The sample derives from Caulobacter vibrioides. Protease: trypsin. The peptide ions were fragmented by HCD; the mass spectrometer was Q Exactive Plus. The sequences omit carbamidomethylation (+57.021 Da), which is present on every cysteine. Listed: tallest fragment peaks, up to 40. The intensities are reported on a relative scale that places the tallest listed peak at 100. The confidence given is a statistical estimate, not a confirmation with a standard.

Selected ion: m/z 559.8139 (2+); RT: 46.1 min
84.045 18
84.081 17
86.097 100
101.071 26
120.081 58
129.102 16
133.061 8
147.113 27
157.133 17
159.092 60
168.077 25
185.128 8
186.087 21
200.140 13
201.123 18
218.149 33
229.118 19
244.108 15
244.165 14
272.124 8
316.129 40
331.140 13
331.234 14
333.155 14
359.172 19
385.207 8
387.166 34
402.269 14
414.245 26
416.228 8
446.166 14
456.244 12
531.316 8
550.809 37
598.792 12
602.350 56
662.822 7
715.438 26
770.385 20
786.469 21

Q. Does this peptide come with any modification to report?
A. None to report.

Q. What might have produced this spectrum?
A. QGFAIAEALAK
Estimated confidence: near certain

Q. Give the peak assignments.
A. 84.05: immonium E-H2O, 84.08: immonium K-NH3, 86.10: immonium L/I, 101.07: a1, 120.08: immonium F, 129.10: y1-H2O, 147.11: y1, 157.13: internal AI-CO, 168.08: b2-H2O, 185.13: internal AI, 186.09: b2, 200.14: y2-H2O, 201.12: y2-NH3, 218.15: y2, 272.12: internal AEA, 316.13: b3-NH3, 331.23: y3, 333.16: b3, 385.21: internal AIAE, 387.17: b4-NH3, 402.27: y4, 531.32: y5, 550.81: precursor-H2O^2+, 602.35: y6, 715.44: y7, 770.39: b8-H2O, 786.47: y8

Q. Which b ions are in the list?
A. b2 and b3.